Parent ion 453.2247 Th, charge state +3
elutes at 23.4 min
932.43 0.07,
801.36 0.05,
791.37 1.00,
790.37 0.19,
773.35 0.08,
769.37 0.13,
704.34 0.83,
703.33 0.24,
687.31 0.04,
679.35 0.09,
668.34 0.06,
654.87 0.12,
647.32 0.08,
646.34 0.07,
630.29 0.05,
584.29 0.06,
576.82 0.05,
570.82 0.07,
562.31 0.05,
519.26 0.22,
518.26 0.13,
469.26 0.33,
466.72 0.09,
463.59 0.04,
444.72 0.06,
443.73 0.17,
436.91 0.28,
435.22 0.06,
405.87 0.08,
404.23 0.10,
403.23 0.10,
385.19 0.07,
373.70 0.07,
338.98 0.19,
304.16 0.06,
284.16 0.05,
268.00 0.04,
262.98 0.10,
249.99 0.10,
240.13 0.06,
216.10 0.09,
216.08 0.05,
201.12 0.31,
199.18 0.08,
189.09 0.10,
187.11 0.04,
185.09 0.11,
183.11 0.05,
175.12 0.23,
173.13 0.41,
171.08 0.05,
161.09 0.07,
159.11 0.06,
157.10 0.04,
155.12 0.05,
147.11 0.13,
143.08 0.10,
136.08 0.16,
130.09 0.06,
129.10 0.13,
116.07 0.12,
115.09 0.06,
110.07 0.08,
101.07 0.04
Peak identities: [(175.12, "y1"), (584.29, "y6"), (769.37, "y9"), (385.19, "y9^2"), (932.43, "y10"), (466.72, "y10^2"), (405.87, "y13^3"), (143.08, "b2"), (240.13, "b3"), (703.33, "b8"), (115.09, "a2"), (110.07, "imm. H"), (136.08, "imm. Y")]
Sequence: AAPSVYGGAGGHGTR [99%]
Modifications: none; Molecular formula: C57H88N20O19; Calculated monoisotopic mass: 1356.6535 Da; Explained intensity: 17%; Source protein: Keratin, type I cytoskeletal 20 (Krt20, Q9D312); Residues: 38-52; Species: Mus musculus; Observed mass: 1356.652 Da; Peptide ends: one end was not made by the enzyme; Residues the ladder does not order: S4-V5, G10-T14

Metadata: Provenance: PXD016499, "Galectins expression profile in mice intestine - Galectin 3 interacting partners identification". The origin of the sample is Mus musculus. Conditions of this sample: strain: C57BL/6; material: jejunum enterocytes. The enzyme used for digestion was trypsin. Fragmentation was carried out by HCD.